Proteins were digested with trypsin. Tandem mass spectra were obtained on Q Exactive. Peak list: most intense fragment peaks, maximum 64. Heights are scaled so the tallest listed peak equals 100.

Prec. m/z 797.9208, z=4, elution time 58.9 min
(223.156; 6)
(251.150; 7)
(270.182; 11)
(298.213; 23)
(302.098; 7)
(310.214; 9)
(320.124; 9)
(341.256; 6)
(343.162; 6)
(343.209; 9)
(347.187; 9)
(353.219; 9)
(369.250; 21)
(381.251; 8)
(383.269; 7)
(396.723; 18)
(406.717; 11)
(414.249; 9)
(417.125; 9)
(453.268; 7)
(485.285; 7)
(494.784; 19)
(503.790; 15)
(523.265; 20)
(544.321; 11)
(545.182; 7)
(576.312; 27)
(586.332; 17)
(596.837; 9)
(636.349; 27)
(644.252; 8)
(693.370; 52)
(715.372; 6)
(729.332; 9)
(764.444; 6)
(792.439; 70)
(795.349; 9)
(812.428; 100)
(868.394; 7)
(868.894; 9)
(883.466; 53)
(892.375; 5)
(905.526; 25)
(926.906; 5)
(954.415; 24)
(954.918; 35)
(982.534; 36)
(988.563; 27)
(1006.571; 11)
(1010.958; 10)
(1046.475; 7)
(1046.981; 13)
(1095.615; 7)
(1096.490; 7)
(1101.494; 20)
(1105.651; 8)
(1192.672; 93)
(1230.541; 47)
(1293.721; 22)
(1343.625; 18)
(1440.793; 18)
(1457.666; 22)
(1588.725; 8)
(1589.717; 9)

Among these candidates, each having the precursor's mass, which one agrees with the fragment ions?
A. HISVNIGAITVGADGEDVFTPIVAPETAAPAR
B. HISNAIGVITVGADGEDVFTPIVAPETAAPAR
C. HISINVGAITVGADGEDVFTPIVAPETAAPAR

HISNAIGVITVGADGEDVFTPIVAPETAAPAR, candidate B.

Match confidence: almost certain, 99%
Peak identities:
a2	223.16
b2	251.15
internal-IGV	270.18
internal-DGE	302.10
internal-PIV	310.21
internal-VGAD	343.16
y3	343.21
b7++	347.19
internal-PIVA	381.25
internal-IGVI	383.27
b8++	396.72
y8++	406.72
y4	414.25
internal-DGED	417.13
b9++	453.27
y5	485.29
b10-H2O++	494.78
b10++	503.79
b5	523.27
b11-H2O++	544.32
y6	586.33
y12++	596.84
b6	636.35
b7	693.37
y7	715.37
a8	764.44
b8	792.44
y8	812.43
y9	883.47
b9	905.53
y10	982.53
b10-H2O	988.56
b10	1006.57
y11	1095.62
b11	1105.65
y12	1192.67
y13	1293.72
y14	1440.79